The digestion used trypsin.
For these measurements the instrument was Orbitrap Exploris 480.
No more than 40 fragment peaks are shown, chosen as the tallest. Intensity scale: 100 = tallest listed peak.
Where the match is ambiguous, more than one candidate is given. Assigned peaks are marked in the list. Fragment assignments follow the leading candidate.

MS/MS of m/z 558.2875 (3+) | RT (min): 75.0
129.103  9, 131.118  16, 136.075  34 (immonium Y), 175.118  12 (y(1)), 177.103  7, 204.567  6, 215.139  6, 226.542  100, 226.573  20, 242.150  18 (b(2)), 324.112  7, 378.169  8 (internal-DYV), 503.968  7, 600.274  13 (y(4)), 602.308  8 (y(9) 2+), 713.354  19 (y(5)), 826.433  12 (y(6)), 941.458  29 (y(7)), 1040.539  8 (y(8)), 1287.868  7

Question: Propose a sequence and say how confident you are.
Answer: LQLDYVDLLQC[Carbamidomethyl]HR
Conf.: almost certain, 99%
Other contenders: none

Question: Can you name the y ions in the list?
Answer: y1, y4, y5, y6, y7, y8 and y9.

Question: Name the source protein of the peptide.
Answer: NADP-dependent oxidoreductase domain-containing protein (FOMPIDRAFT_1054845, S8EYW1, Fomitopsis schrenkii), residues 142 to 154.